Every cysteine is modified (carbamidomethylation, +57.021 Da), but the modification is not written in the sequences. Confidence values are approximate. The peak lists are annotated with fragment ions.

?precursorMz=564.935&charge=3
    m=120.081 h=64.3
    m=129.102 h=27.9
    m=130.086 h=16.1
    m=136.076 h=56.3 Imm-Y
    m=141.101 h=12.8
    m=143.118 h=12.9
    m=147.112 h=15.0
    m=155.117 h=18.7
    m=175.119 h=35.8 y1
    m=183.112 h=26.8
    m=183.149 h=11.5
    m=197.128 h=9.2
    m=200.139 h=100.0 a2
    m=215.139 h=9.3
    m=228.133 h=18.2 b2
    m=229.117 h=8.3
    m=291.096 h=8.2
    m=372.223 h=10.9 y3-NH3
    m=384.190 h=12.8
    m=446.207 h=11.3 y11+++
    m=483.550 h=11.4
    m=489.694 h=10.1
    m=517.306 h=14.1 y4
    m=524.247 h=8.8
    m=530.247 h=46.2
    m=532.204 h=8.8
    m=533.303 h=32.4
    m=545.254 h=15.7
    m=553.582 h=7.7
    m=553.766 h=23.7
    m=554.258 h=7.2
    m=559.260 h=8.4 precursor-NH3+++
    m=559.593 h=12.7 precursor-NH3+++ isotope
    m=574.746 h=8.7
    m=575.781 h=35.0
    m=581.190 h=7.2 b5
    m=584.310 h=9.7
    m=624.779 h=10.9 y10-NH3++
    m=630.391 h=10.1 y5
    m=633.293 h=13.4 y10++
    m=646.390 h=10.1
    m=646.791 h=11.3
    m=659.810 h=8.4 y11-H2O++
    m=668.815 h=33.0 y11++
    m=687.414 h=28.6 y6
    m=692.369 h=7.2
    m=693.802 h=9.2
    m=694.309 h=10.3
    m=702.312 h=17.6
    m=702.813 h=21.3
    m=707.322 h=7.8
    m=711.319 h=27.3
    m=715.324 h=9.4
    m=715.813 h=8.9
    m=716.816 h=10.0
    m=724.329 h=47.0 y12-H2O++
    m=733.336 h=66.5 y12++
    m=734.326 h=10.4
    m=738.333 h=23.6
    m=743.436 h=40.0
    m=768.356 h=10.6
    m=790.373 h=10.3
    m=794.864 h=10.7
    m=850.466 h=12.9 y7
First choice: NIEADVYYGIQTLR and a calcium ion in place of two protons (+37.947 Da), position not fixed by the fragments, probability 0.90
Taxon: Bacillus atrophaeus; Precursor neutral mass: 1691.783 Da

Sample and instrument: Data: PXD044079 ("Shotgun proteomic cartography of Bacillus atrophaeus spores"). The sample is from Bacillus atrophaeus ATCC 9372. Experimental condition: strain: ATCC 9372; material: spores; extract: SDS-PAGE single band, trypsin digest. The peptides come from proteins digested with trypsin. MS instrument: Q Exactive HF.